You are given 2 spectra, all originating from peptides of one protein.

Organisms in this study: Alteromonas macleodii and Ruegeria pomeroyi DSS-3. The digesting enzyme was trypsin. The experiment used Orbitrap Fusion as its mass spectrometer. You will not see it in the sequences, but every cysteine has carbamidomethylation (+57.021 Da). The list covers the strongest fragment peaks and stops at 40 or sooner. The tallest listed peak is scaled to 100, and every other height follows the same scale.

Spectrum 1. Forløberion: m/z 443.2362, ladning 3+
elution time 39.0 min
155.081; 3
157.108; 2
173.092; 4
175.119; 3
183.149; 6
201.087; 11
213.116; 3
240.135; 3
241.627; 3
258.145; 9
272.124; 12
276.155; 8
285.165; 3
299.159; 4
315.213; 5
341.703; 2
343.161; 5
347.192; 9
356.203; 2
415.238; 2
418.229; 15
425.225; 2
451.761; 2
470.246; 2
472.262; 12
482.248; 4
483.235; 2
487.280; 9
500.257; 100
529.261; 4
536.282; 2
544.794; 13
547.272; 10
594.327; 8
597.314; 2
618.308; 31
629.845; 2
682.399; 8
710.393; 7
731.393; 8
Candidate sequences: {"RQASGPIAEAAEK": 0.99}
Interpreted peaks:
internal GP: 155.081
internal AE-CO: 173.092
internal AE: 201.087
b4-H2O 2+: 213.116
b5-H2O 2+: 241.627
y2-H2O: 258.145
internal AEA: 272.124
y2: 276.155
b2: 285.165
b6 2+: 299.159
internal AEAA: 343.161
y3: 347.192
b3: 356.203
y4: 418.229
b4-H2O: 425.225
a5: 472.262
b5-H2O: 482.248
b5-NH3: 483.235
b5: 500.257
y5-H2O: 529.261
y5: 547.272
b6: 597.314
y6: 618.308
a7: 682.399
b7: 710.393
y7: 731.393

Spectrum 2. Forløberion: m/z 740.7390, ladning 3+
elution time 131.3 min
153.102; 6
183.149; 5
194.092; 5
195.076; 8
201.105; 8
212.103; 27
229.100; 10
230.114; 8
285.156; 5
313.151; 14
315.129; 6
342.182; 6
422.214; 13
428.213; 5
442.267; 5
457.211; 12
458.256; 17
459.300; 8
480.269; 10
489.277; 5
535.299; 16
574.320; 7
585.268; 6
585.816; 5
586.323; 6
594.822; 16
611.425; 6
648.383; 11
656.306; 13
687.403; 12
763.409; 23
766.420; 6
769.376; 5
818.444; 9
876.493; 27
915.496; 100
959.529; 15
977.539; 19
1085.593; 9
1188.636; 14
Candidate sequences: {"NGIHILDLTQTVPMLDQALK": 0.99}
Interpreted peaks:
internal PM-CO: 201.105
internal TQ-H2O: 212.103
internal PM: 229.100
internal TQ: 230.114
b3: 285.156
internal DQA: 315.129
internal PML: 342.182
b4: 422.214
internal LDQA: 428.213
y4-NH3: 442.267
internal PMLD: 457.211
y8 2+: 458.256
b9-H2O 2+: 480.269
b9 2+: 489.277
b5: 535.299
y5: 574.320
internal PMLDQ: 585.268
b11-H2O 2+: 594.822
b6: 648.383
internal PMLDQA: 656.306
y6: 687.403
b7: 763.409
y7: 818.444
b8: 876.493
y8: 915.496
b9-H2O: 959.529
b9: 977.539
b11-H2O: 1188.636

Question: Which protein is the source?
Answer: Small ribosomal subunit protein uS2 (rpsB, Q5LRZ4, Ruegeria pomeroyi).

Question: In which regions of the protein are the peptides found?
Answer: NGIHILDLTQTVPMLDQALK (38-57), RQASGPIAEAAEK (76-88).

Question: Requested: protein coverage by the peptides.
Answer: Covered residues: 33/257 (13%).